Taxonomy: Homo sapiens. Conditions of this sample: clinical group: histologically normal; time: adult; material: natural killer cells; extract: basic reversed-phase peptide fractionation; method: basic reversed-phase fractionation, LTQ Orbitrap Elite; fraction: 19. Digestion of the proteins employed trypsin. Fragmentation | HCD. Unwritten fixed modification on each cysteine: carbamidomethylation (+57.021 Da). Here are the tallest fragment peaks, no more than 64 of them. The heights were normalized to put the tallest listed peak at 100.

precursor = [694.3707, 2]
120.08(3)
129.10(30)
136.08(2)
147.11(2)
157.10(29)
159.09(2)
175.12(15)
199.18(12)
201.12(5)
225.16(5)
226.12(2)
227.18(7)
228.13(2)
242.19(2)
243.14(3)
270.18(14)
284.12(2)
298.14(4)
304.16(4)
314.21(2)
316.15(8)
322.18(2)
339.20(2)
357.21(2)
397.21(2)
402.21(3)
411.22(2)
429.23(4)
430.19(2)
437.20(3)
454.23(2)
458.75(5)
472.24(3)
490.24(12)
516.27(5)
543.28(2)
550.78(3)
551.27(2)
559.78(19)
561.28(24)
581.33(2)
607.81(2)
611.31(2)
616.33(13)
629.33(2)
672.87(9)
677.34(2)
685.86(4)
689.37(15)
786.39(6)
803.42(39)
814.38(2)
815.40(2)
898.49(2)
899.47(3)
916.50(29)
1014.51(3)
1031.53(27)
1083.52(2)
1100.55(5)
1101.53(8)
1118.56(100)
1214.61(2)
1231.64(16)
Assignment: [+43.0058]-LISDINKAWER
Confidence in the match: 99%
Competing matches: n/a
Modified residues: carbamylation on the N-terminus
Monoisotopic mass: 1386.7256 Da
Matched intensity: 87%
Measured neutral mass: 1386.727 Da
Order taken from the database: none
Annotation:
120.08(3) "n/a"
129.10(30) "a1"
136.08(2) "n/a"
147.11(2) "n/a"
157.10(29) "b1"
159.09(2) "Imm-W"
175.12(15) "y1"
199.18(12) "n/a"
201.12(5) "int(IS)"
225.16(5) "n/a"
226.12(2) "n/a"
227.18(7) "n/a"
228.13(2) "int(IN)"
242.19(2) "a2"
243.14(3) "int(NK)"
270.18(14) "b2"
284.12(2) "n/a"
298.14(4) "int(ISD-H2O)"
304.16(4) "y2"
314.21(2) "n/a"
316.15(8) "int(ISD)"
322.18(2) "n/a"
339.20(2) "b3-H2O"
357.21(2) "b3"
397.21(2) "n/a"
402.21(3) "y6 2+"
411.22(2) "n/a"
429.23(4) "int(ISDI)"
430.19(2) "int(SDIN)"
437.20(3) "n/a"
454.23(2) "b4-H2O"
458.75(5) "y7 2+"
472.24(3) "b4"
490.24(12) "y3"
516.27(5) "y8 2+"
543.28(2) "n/a"
550.78(3) "y9-H2O 2+"
551.27(2) "y9-NH3 2+"
559.78(19) "y9 2+"
561.28(24) "y4"
581.33(2) "n/a"
607.81(2) "y10-NH3 2+"
611.31(2) "n/a"
616.33(13) "y10 2+"
629.33(2) "n/a"
672.87(9) "n/a"
677.34(2) "n/a"
685.86(4) "precursor-NH3 2+"
689.37(15) "y5"
786.39(6) "y6-NH3"
803.42(39) "y6"
814.38(2) "n/a"
815.40(2) "n/a"
898.49(2) "b8"
899.47(3) "y7-NH3"
916.50(29) "y7"
1014.51(3) "y8-NH3"
1031.53(27) "y8"
1083.52(2) "n/a"
1100.55(5) "y9-H2O"
1101.53(8) "y9-NH3"
1118.56(100) "y9"
1214.61(2) "y10-NH3"
1231.64(16) "y10"